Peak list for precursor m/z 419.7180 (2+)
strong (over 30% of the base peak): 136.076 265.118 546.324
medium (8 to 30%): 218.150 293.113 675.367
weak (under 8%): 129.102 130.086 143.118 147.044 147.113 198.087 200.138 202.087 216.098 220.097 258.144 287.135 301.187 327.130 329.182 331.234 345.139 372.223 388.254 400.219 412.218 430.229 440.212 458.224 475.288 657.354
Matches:
1) YEASGIAK (99%)
Modifications: none; Calculated mass: 837.4232 Da; Mass error: -2.1 ppm; Intensity explained: 89%; Bonds covered: 7 of 7; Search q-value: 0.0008; From protein: Propionyl CoA carboxylase beta subunit (lpg1827, Q5ZUH1); Residues: 385-392; Precursor neutral mass: 837.421 Da; Order not shown by the fragments: none
Marked peaks: 136.076: immonium Y; 546.324: y6; 265.118: a2; 675.367: y7; 218.150: y2; 293.113: b2; 475.288: y5; 147.113: y1; 657.354: y7-H2O; 329.182: y7-H2O^2+; 388.254: y4; 129.102: y1-H2O; 198.087: int. ASG-H2O; 200.138: y2-H2O; 258.144: int. SGI; 130.086: y1-NH3; 331.234: y3; 216.098: int. ASG; 345.139: int. EASG

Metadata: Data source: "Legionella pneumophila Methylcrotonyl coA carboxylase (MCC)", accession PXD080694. Organisms in this study: Legionella pneumophila subsp. pneumophila and Legionella pneumophila subsp. pneumophila str. Philadelphia 1. StrepXT affinity purification, SDS-PAGE, gel band excision, digestion, LC-MS/MS on Orbitrap Exploris 240. Recorded for this sample: strain: Philadelphia 1 (ATCC 33152); extract: StrepXT affinity purification, SDS-PAGE gel band. Enzyme used for proteolysis: trypsin. The instrument was Orbitrap Exploris 240.